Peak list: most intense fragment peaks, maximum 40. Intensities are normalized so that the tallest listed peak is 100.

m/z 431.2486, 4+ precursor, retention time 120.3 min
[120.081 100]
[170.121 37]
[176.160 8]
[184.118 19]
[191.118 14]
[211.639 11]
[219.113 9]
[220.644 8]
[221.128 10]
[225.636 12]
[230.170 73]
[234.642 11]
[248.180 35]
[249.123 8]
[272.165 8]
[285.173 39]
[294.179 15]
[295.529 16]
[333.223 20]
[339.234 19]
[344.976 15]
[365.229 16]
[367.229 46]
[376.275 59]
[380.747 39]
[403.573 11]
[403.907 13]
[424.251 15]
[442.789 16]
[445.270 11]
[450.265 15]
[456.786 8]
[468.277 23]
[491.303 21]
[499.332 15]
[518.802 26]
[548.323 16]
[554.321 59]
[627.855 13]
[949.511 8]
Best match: [+229.1629]-HTFAFELRDK[+229.1629]
Conf.: 0.99
Modified residues: a TMT 6/10/11-plex tag on the N-terminus and a TMT 6/10/11-plex tag on K10
Formula: C74[13C]8H126N18[15N]2O20
Mass error: -0.8 ppm
Bond coverage: 8 of 9
Organism: Homo sapiens
Observed mass: 1720.965 Da
Assignments:
[120.081 100] = imm(F)
[170.121 37] = ?
[176.160 8] = ?
[184.118 19] = b1(2+)
[191.118 14] = int FA-CO
[211.639 11] = ?
[219.113 9] = int FA
[220.644 8] = ?
[221.128 10] = int TF-CO
[225.636 12] = b2-H2O(2+)
[230.170 73] = whole tag
[234.642 11] = b2(2+)
[248.180 35] = ?
[249.123 8] = int TF
[272.165 8] = ?
[285.173 39] = ?
[294.179 15] = ?
[295.529 16] = ?
[333.223 20] = ?
[339.234 19] = a1
[344.976 15] = ?
[365.229 16] = ?
[367.229 46] = b1
[376.275 59] = y1
[380.747 39] = y4(2+)
[403.573 11] = ?
[403.907 13] = ?
[424.251 15] = ?
[442.789 16] = ?
[445.270 11] = y5(2+)
[450.265 15] = b2-H2O
[456.786 8] = ?
[468.277 23] = b2
[491.303 21] = y2
[499.332 15] = ?
[518.802 26] = y6(2+)
[548.323 16] = ?
[554.321 59] = y7(2+)
[627.855 13] = y8(2+)
[949.511 8] = ?

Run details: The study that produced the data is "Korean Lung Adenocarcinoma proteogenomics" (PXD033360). Sample origin: Homo sapiens. The sample: material: lung tissue; clinical group: never-smoker lung adenocarcinoma without EGFR or ALK alteration; extract: tryptic peptides, high-pH reversed-phase fraction, global proteome; fraction: 9. Proteins were proteolysed with trypsin. Tandem mass spectra were obtained on Q Exactive by means of HCD fragmentation.